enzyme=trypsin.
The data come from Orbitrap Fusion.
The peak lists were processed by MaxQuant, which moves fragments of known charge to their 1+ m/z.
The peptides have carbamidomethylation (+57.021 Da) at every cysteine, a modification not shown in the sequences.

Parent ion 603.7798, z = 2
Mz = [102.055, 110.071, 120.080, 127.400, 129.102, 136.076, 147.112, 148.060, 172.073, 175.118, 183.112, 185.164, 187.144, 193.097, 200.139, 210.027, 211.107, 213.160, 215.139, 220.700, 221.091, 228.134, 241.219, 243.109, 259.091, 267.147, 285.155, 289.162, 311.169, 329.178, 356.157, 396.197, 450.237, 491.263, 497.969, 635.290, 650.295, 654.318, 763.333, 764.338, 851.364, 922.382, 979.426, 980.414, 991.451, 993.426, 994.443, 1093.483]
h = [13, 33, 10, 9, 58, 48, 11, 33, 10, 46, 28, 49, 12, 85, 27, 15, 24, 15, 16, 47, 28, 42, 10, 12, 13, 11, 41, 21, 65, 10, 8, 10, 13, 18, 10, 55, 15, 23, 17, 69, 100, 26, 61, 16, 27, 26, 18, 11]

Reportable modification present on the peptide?
No, none.

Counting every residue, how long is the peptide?
Residue count: 11.

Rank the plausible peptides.
LNGASESCVNR (confidence 0.99)

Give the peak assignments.
- 175.118: y1+
- 289.162: y2+
- 635.290: y5+
- 764.338: y6+
- 851.364: y7+
- 979.426: y9+
- 1093.483: y10+
- 228.134: b2+
- 285.155: b3+
- 211.107: b2-NH3+
- 267.147: b3-H2O+
- 200.139: a2+
- 243.109: NGA internal
- 102.055: E immonium

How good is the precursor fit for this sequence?
The computed m/z is 603.7802; the error is therefore -0.7 ppm.